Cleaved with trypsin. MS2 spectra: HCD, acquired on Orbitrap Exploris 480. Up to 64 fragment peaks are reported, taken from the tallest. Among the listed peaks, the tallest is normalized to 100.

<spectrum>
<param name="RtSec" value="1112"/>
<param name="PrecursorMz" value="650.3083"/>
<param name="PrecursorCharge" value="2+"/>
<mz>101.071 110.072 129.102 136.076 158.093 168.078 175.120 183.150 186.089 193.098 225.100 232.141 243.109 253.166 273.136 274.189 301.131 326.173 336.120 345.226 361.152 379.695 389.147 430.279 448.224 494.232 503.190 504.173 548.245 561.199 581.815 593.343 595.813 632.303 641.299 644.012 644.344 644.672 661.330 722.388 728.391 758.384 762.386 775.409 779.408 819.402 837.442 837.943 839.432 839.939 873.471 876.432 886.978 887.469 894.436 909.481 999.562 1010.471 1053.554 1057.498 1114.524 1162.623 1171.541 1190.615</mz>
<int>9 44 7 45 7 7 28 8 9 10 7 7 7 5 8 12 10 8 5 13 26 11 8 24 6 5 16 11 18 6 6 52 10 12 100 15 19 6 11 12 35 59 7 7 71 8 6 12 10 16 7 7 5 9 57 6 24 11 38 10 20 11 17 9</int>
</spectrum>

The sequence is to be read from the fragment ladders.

The precursor at m/z 650.3083 with charge 2+ has a neutral mass of 1298.602 Da.

y ions in order from the C-terminus, measured from water plus a proton (19.018):
y1 175.120: +156.102 = R
y2 274.189: +99.069 = V
y 430.279: +156.090 = a gap, perhaps R, or G + V
y 593.343: +163.064 = Y
y 722.388: +129.045 = E
y 779.408: +57.020 = G
y 894.436: +115.028 = D
y 1057.498: +163.062 = Y
y 1114.524: +57.026 = G
y 1171.541: +57.017 = G
Taking the last y ion from MH+ leaves 128.07 = Q

b series, reading in from the N-terminus, initial value a proton (1.007):
b2 186.089: +185.082 = a gap, perhaps A + N, or G + Q
b3 243.109: +57.020 = G

So far the sequence reads QGGYDGEY[156.090]VR, with masses in place of the unread parts.

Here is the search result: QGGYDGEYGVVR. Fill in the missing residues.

156.090 Da is GV, whose residues add up to 156.090.
The peptide's calculated mass is 1298.589 Da.

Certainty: 99%
Labelled peaks: 101.071 is a1, 136.076 is immonium Y, 158.093 is a2, 168.078 is b2-18, 175.120 is y1, 186.089 is b2, 225.100 is b3-18, 243.109 is b3, 274.189 is y2, 336.120 is internal GYD, 389.147 is b4-17, 430.279 is y4, 503.190 is b5-18, 504.173 is b5-17, 561.199 is b6-17, 593.343 is y5, 641.299 is prec-18^2, 722.388 is y6, 762.386 is y7-17, 779.408 is y7, 876.432 is y8-18, 894.436 is y8, 1057.498 is y9, 1114.524 is y10, 1171.541 is y11